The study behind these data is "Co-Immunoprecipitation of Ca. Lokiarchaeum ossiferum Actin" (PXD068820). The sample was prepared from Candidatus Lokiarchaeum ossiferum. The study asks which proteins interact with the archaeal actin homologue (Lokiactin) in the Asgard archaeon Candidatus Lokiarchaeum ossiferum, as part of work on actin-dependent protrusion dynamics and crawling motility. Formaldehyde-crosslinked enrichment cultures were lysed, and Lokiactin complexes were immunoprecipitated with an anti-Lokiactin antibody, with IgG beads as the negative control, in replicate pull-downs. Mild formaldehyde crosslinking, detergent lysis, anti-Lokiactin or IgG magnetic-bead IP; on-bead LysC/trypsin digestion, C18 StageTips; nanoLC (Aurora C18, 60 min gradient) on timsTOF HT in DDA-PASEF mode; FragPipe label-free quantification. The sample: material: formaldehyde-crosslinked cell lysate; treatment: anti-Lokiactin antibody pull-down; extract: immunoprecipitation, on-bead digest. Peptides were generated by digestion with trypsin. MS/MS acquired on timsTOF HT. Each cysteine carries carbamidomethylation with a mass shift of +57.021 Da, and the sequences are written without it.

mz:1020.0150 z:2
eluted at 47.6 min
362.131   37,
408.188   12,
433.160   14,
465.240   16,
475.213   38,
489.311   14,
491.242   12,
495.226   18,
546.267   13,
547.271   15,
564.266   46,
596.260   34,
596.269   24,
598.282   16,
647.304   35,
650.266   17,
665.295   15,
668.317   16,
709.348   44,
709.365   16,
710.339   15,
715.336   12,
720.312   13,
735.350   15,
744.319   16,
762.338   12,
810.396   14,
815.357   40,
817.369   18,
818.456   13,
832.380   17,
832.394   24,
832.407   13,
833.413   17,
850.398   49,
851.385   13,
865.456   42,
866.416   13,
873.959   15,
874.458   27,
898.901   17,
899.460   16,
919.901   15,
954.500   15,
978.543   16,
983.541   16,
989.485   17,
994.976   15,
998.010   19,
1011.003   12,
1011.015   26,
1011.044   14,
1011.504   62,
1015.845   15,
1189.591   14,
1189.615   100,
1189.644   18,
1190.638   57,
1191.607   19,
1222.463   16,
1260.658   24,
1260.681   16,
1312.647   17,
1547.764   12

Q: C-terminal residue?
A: K = lysine.

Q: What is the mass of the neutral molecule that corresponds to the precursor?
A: Mass (neutral) 2038.015 Da, computed as (m/z − 1.00728) × 2.

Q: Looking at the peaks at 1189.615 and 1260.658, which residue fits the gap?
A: They sit 71.043 apart, and that matches alanine (A) (residue mass 71.037).

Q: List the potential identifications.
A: EYSIATNAPNLGVITSTCK
Assignment confidence: 0.99

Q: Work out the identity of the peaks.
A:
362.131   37 [b3-H2O],
408.188   12 [y3],
433.160   14 [unknown],
465.240   16 [unknown],
475.213   38 [b4-H2O],
489.311   14 [unknown],
491.242   12 [unknown],
495.226   18 [y4],
546.267   13 [unknown],
547.271   15 [unknown],
564.266   46 [b5],
596.260   34 [unknown],
596.269   24 [y5],
598.282   16 [unknown],
647.304   35 [b6-H2O],
650.266   17 [unknown],
665.295   15 [unknown],
668.317   16 [unknown],
709.348   44 [y6],
709.365   16 [unknown],
710.339   15 [unknown],
715.336   12 [unknown],
720.312   13 [unknown],
735.350   15 [unknown],
744.319   16 [unknown],
762.338   12 [b7-NH3],
810.396   14 [unknown],
815.357   40 [unknown],
817.369   18 [unknown],
818.456   13 [unknown],
832.380   17 [b8-H2O],
832.394   24 [unknown],
832.407   13 [unknown],
833.413   17 [unknown],
850.398   49 [b8],
851.385   13 [unknown],
865.456   42 [y8],
866.416   13 [unknown],
873.959   15 [y17++],
874.458   27 [y17++ isotope],
898.901   17 [unknown],
899.460   16 [unknown],
919.901   15 [unknown],
954.500   15 [unknown],
978.543   16 [y9],
983.541   16 [unknown],
989.485   17 [unknown],
994.976   15 [unknown],
998.010   19 [unknown],
1011.003   12 [precursor-H2O++],
1011.015   26 [unknown],
1011.044   14 [unknown],
1011.504   62 [precursor-NH3++],
1015.845   15 [unknown],
1189.591   14 [unknown],
1189.615   100 [y11],
1189.644   18 [unknown],
1190.638   57 [unknown],
1191.607   19 [unknown],
1222.463   16 [unknown],
1260.658   24 [y12],
1260.681   16 [unknown],
1312.647   17 [b13-H2O],
1547.764   12 [unknown]

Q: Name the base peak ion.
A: Ion: y11. m/z: 1189.615. Corresponds to the last 11 residues (PNLGVITSTCK), charge 1+.